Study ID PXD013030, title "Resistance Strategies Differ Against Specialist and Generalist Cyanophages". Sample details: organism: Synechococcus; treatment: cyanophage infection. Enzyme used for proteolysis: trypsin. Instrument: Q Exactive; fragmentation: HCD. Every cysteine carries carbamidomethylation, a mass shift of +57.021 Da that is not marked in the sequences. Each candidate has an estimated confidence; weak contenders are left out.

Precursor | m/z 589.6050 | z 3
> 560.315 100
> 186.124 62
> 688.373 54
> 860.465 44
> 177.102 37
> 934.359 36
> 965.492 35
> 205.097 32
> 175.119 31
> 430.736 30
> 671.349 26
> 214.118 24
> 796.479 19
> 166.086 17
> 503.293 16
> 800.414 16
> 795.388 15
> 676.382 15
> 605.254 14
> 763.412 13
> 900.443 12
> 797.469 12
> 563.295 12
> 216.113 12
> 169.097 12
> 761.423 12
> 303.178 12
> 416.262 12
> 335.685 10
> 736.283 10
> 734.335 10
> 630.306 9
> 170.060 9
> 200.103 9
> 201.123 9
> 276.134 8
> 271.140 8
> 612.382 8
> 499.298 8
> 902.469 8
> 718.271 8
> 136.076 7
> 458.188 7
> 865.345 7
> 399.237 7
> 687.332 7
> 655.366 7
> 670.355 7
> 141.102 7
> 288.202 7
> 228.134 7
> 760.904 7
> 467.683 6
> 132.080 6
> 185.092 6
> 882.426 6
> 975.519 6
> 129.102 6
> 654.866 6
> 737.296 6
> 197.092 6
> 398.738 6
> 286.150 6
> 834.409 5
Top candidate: FPSASDMES(fo)VQGSIQR - 0.85
Modifications: formylation on S9
Chemical formula: C73H115N21O28S
Mass error: -0.5 ppm
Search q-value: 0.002
Neutral mass: 1765.793 Da
Order taken from the database: F1-D6, M7-E8, S9-V10
Marked peaks: [(560.315, "y5"), (688.373, "y6"), (175.119, "y1"), (671.349, "y6-NH3"), (503.293, "y4"), (605.254, "b6"), (303.178, "y2"), (416.262, "y3"), (335.685, "y6-H2O++"), (902.469, "y8"), (458.188, "internal PSASD"), (865.345, "b8"), (399.237, "y3-NH3"), (286.150, "y2-NH3")]